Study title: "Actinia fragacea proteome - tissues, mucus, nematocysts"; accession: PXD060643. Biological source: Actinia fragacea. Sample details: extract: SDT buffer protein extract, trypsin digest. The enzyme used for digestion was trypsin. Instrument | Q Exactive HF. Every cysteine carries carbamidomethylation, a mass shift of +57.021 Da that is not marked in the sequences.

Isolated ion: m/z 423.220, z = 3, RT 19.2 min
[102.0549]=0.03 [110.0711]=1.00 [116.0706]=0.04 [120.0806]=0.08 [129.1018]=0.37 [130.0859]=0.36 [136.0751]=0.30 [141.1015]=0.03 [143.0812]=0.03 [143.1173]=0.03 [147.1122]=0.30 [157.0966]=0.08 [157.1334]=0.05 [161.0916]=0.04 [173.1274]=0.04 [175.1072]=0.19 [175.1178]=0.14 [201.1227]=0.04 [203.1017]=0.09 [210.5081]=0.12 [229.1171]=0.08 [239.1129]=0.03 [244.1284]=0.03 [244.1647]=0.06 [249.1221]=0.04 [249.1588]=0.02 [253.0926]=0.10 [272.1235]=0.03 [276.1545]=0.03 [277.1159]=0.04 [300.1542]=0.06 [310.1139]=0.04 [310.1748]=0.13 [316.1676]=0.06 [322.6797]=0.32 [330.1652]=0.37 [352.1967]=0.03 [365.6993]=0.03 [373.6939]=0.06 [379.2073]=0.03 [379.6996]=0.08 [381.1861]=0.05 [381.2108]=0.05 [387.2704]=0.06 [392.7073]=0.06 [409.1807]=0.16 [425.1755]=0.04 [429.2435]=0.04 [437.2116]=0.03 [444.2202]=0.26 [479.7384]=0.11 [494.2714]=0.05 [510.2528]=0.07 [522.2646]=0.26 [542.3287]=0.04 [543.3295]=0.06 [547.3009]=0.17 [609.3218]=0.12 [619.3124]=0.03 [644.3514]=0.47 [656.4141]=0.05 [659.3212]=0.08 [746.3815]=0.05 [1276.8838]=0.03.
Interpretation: HDGVLHVEAYK (confidence 99%)
Modifications: none
Chemical formula: C57H86N16O17
Theoretical neutral mass: 1266.6357 Da
Bond coverage: 9 of 10
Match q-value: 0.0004
Protein match: Heat shock protein homolog (LOC116303828, A0A6P8ISI5)
Cleavage: one end was not made by the enzyme
Matched peaks:
110.07 H immonium
330.17 b6²⁺
129.10 y1-H2O
130.09 y1-NH3
147.11 y1
136.08 Y immonium
444.22 b8²⁺
522.26 b5
409.18 b4
310.17 y2
609.32 y5
479.74 b9²⁺
253.09 b2
659.32 b6
379.70 b7²⁺
157.10 internal-GV
229.12 internal-VE
510.25 y4
373.69 y6²⁺
300.15 internal-VEA
381.19 a4
494.27 a5
381.21 y3
746.38 y6
201.12 internal-VE-CO
310.11 b3
102.05 E immonium
437.21 internal-HVEA
272.12 internal-DGV